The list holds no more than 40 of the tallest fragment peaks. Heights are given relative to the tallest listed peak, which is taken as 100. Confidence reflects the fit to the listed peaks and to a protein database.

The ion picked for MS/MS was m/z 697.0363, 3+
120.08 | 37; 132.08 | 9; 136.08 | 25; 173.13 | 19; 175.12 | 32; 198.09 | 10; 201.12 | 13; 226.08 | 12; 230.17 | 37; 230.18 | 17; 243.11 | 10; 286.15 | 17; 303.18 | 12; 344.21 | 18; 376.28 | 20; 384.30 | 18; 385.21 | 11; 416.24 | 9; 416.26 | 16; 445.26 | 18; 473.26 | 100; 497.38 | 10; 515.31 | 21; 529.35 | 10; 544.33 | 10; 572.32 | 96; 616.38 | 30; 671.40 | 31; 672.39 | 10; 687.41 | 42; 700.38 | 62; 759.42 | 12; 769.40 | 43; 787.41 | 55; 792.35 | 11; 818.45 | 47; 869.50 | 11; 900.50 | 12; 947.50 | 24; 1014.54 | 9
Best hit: (tmt)-NEVQSLNQEMASLLQR (99%)
Molecular formula: C84[13C]4H150N25[15N]O30S
Backbone bonds with an ion: 15 of 15
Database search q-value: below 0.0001
Measured neutral mass: 2088.087 Da
What each peak is:
120.08 | 37 <none>; 132.08 | 9 <none>; 136.08 | 25 <none>; 173.13 | 19 <internal SL-CO>; 175.12 | 32 <y(1)>; 198.09 | 10 <none>; 201.12 | 13 <internal SL>; 226.08 | 12 <none>; 230.17 | 37 <cleaved tag>; 230.18 | 17 <none>; 243.11 | 10 <internal NQ>; 286.15 | 17 <y(2)-NH3>; 303.18 | 12 <y(2)>; 344.21 | 18 <b(1)>; 376.28 | 20 <none>; 384.30 | 18 <none>; 385.21 | 11 <none>; 416.24 | 9 <none>; 416.26 | 16 <y(3)>; 445.26 | 18 <a(2)>; 473.26 | 100 <b(2)>; 497.38 | 10 <none>; 515.31 | 21 <none>; 529.35 | 10 <y(4)>; 544.33 | 10 <a(3)>; 572.32 | 96 <b(3)>; 616.38 | 30 <y(5)>; 671.40 | 31 <none>; 672.39 | 10 <a(4)>; 687.41 | 42 <y(6)>; 700.38 | 62 <b(4)>; 759.42 | 12 <a(5)>; 769.40 | 43 <b(5)-H2O>; 787.41 | 55 <b(5)>; 792.35 | 11 <none>; 818.45 | 47 <y(7)>; 869.50 | 11 <none>; 900.50 | 12 <b(6)>; 947.50 | 24 <y(8)>; 1014.54 | 9 <b(7)>

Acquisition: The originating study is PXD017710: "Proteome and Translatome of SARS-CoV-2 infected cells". This one is from Homo sapiens. Experimental condition: run type: fraction series; material: cells; fraction: 4. Cleaved with trypsin. For these measurements the instrument was Q Exactive HF and fragmentation was done by HCD.